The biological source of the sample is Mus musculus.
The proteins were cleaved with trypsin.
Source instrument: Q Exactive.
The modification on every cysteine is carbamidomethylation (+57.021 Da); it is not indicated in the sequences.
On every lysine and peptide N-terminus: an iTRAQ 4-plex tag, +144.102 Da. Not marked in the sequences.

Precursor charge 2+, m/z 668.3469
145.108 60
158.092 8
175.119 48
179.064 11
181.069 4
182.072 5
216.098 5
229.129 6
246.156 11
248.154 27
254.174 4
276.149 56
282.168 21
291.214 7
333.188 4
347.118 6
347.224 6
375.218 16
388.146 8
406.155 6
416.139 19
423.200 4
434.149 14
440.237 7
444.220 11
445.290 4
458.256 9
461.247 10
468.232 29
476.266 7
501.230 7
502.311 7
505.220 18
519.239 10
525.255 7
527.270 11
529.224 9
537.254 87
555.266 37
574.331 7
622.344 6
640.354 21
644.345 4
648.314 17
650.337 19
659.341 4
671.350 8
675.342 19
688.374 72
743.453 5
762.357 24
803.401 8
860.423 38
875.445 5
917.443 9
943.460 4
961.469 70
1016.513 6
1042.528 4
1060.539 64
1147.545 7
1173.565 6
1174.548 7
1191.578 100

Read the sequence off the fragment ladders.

From precursor m/z 668.3469 and charge 2+, the neutral mass comes to 1334.679 Da.

y series from the C-terminal end, starting value H2O + H+ (19.018):
y1 175.119: +156.101 = R
y2 246.156: +71.037 = A
y4 461.247: +215.091 = a gap (could be N + T, or Q + S, in either order)
y5 574.331: +113.084 = L/I
y6 688.374: +114.043 = N
y7 803.401: +115.027 = D
y8 860.423: +57.022 = G
y9 961.469: +101.046 = T
y10 1060.539: +99.070 = V
From the final y ion to the whole peptide (MH+): 275.15 = M with the terminal +144.10

The b ladder begins at 1.007 (a proton) and is read from the N-terminus:
b1 276.149: +275.142 = M with the terminal +144.10
b2 375.218: +99.069 = V
b3 476.266: +101.048 = T
b5 648.314: +172.048 = a gap (could be D + G, in either order)
b6 762.357: +114.043 = N
b7 875.445: +113.088 = L/I

From these steps alone: MVTGDNL[gap 215.091]AR. Read L as L or I.

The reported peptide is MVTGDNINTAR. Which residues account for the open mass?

215.091 Da is NT, whose residues add up to 215.091.
The whole peptide comes to 1334.673 Da, against 1334.679 measured.

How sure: almost certain
Fragment assignments:
* 145.108 = intact tag
* 158.092 = y1-NH3
* 175.119 = y1
* 216.098 = internal NT
* 229.129 = y2-NH3
* 246.156 = y2
* 248.154 = a1
* 276.149 = b1
* 347.224 = a2
* 375.218 = b2
* 388.146 = internal TGDN
* 444.220 = y4-NH3
* 458.256 = b3-H2O
* 461.247 = y4
* 476.266 = b3
* 574.331 = y5
* 648.314 = b5
* 659.341 = prec-H2O++
* 671.350 = y6-NH3
* 688.374 = y6
* 762.357 = b6
* 803.401 = y7
* 860.423 = y8
* 875.445 = b7
* 943.460 = y9-H2O
* 961.469 = y9
* 1042.528 = y10-H2O
* 1060.539 = y10